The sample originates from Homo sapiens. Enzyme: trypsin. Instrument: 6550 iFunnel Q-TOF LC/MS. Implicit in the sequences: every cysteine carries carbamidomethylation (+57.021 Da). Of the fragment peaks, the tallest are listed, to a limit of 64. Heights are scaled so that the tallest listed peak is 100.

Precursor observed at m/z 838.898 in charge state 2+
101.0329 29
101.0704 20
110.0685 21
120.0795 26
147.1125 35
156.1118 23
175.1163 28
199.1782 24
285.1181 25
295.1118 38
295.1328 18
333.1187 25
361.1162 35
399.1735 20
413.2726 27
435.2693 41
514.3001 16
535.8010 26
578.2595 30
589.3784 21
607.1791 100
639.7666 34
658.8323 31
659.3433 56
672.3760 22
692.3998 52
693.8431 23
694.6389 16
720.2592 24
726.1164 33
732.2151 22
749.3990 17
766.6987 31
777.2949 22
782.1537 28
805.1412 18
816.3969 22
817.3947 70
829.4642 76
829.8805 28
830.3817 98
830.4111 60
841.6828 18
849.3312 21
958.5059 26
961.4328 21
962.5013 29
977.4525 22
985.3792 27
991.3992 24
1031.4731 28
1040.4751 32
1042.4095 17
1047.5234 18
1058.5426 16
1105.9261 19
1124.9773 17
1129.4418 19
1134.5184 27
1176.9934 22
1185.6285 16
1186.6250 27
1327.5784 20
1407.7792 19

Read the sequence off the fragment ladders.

Precursor (2+) at m/z 838.898: neutral mass 1675.781 Da.

y series | from C-terminus | start H2O + H+ (19.018):
y1 175.1163: +156.0985 = R
y3 435.2693: +260.1530 = perhaps F + L/I (order unknown)
y(n) 692.3998: +257.1305 = perhaps A + W, or E + K, or R + T (order unknown)
y(n) 829.4642: +137.0644 = H
y(n) 1185.6285: +356.1643 = a gap that this step does not resolve
Between the last y ion and the whole peptide (MH+): 491.16 = a gap that this step does not resolve

Start at 1.007 (a proton) and follow the b series from the N-terminus:
b1 101.0329: +100.0256 = G with the terminal +43.01
b3 361.1162: +260.0833 = perhaps E + M (order unknown)
b5 607.1791: +246.0629 = perhaps D + M (order unknown)
b6 720.2592: +113.0801 = L/I
b8 985.3792: +265.1200 = perhaps H + Q (order unknown)
b9 1042.4095: +57.0303 = G
b10 1129.4418: +87.0323 = S

From b 361.1162, y 1185.6285 and the neutral mass: 131.05 = M
From b 607.1791, y 1185.6285 and the neutral mass: 115.01 = D
From b 720.2592, y 829.4642 and the neutral mass: 128.07 = Q
From b 1129.4418, y 435.2693 and the neutral mass: 113.08 = L/I

Together the steps give (+43.01)-G[260.0833]MDLQHGSL[260.1530]R, with each open stretch written as its mass. L = Leu or Ile.

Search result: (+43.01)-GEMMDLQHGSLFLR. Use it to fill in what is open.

260.0833 = EM (calculated 260.083)
260.1530 = FL (calculated 260.152)
Calculated mass 1675.781 Da; observed 1675.781 Da.

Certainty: 85%
Peak assignments: b1 at 101.03; imm Q at 101.07; imm H at 110.07; imm F at 120.08; y1 at 175.12; a3 at 333.12; b3 at 361.12; y3 at 435.27; y9++ at 535.80; b5 at 607.18; y11++ at 658.83; y6 at 692.40; b6 at 720.26; y7 at 829.46; p-H2O++ at 829.88; p-NH3++ at 830.38; b8 at 985.38; b9 at 1042.41; b10 at 1129.44; y10 at 1185.63